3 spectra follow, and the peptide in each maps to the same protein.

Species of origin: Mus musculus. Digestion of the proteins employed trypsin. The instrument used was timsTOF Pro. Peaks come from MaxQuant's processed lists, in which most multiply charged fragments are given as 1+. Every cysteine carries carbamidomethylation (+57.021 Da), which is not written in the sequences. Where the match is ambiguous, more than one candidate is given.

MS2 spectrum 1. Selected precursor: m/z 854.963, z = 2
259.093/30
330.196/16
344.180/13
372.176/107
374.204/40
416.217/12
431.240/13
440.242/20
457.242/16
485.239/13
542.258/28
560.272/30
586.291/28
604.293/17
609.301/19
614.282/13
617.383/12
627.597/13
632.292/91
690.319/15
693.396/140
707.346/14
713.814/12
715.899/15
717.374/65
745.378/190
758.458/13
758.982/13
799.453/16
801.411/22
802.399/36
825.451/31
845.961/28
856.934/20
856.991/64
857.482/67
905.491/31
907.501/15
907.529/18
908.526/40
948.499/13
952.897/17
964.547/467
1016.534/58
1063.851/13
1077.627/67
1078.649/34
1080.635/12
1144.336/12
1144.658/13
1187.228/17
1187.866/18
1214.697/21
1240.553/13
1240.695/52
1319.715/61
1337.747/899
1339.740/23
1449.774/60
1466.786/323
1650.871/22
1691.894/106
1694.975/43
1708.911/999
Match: LEEPYLGK[hydroxyisobutyryl]FLNTAK
Conf.: 90%
Matched peaks: 259.093 [internal-EE], 344.180 [a3], 372.176 [b3], 416.217 [y4-NH3], 614.282 [b5-H2O], 632.292 [b5], 693.396 [y6], 745.378 [b6], 802.399 [b7], 845.961 [precursor-H2O 2+], 907.529 [y7], 964.547 [y8], 1016.534 [b8], 1077.627 [y9], 1240.695 [y10], 1319.715 [y11-H2O], 1337.747 [y11], 1449.774 [y12-NH3], 1466.786 [y12], 1708.911 [precursor]

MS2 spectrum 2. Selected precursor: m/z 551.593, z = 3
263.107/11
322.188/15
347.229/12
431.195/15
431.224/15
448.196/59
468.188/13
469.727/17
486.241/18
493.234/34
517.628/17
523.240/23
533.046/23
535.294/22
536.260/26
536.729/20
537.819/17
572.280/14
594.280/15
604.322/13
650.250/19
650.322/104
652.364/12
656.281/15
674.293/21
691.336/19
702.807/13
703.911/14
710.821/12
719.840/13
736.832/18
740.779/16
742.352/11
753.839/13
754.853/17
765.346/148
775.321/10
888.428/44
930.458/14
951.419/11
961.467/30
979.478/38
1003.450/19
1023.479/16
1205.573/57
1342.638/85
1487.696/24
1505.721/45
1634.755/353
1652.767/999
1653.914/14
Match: FYHPEK[hydroxyisobutyryl]DDGMLSK
Conf.: 90%
Matched peaks: 347.229 [y3], 448.196 [b3], 493.234 [b7-H2O 2+], 535.294 [y5], 594.280 [y10-H2O 2+], 650.322 [y6], 656.281 [b5-H2O], 674.293 [b5], 753.839 [b12 2+], 765.346 [y7], 888.428 [b6], 961.467 [y8-H2O], 979.478 [y8], 1003.450 [b7], 1205.573 [y10], 1342.638 [y11], 1487.696 [y12-H2O], 1505.721 [y12], 1652.767 [precursor]

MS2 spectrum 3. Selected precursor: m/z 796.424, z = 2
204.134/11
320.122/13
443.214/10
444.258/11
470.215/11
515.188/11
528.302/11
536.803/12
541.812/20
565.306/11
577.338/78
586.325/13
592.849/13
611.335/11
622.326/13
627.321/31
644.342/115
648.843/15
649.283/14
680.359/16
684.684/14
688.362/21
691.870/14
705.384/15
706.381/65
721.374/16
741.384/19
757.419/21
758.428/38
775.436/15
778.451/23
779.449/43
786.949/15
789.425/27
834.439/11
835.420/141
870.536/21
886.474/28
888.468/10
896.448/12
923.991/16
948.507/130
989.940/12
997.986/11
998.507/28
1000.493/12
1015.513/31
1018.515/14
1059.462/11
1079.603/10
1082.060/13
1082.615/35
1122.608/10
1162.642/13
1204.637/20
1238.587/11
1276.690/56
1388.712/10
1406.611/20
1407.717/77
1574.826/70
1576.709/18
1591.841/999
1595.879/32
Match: ALMNK[hydroxyisobutyryl]LEEPYLGK
Conf.: 90%
Matched peaks: 204.134 [y2], 577.338 [y5], 627.321 [b5-NH3], 644.342 [b5], 688.362 [y6-H2O], 706.381 [y6], 757.419 [b6], 835.420 [y7], 886.474 [b7], 948.507 [y8], 1015.513 [b8], 1162.642 [y9], 1276.690 [y10], 1388.712 [b11], 1407.717 [y11], 1591.841 [precursor]

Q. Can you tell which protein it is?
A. Complement C3 (C3, P01027).